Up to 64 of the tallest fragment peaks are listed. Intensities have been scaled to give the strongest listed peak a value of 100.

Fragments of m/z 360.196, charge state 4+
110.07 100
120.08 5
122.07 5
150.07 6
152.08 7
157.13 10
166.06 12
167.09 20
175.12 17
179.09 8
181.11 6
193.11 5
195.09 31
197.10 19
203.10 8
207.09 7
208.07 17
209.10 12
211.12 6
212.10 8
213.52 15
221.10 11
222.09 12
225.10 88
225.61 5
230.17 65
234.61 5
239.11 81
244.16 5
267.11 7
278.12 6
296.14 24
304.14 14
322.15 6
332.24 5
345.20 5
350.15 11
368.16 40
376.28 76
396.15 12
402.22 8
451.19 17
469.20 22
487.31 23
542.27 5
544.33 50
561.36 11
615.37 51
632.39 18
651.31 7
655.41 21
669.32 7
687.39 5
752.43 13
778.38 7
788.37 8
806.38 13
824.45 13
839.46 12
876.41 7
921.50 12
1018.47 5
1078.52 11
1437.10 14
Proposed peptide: THETLSHAGQK(tmt) - 0.99
Chemical formula: C58[13C]4H101N18[15N]O20
Theoretical neutral mass: 1436.7575 Da
Intensity explained: 71%
Measured neutral mass: 1436.755 Da
Fragment annotation: 110.07 (H immonium); 181.11 (internal-HA-CO); 197.10 (internal-SH-CO); 207.09 (internal-SH-H2O); 209.10 (internal-HA); 211.12 (a2); 221.10 (b2-H2O); 225.10 (internal-SH); 230.17 (intact tag); 239.11 (b2); 244.16 (y2-NH3^2); 267.11 (internal-HE); 278.12 (internal-SHA-H2O); 296.14 (internal-SHA); 350.15 (b3-H2O); 368.16 (b3); 376.28 (y1); 451.19 (b4-H2O); 469.20 (b4); 487.31 (y2-NH3); 544.33 (y3-NH3); 561.36 (y3); 615.37 (y4-NH3); 632.39 (y4); 651.31 (b6-H2O); 669.32 (b6); 752.43 (y5-NH3); 778.38 (a7); 788.37 (b7-H2O); 806.38 (b7); 839.46 (y6-NH3)

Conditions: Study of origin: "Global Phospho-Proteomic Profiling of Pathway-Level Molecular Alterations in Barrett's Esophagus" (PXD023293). Taxon: Homo sapiens. Sample details: material: esophageal biopsy; multiplexed: Barrett's esophagus, paired adjacent normal and non-Barrett's control biopsies. Proteolysis was carried out with trypsin. Instrument of acquisition: Q Exactive HF-X. Fragments with a clear isotope pattern were recalculated as singly charged ions.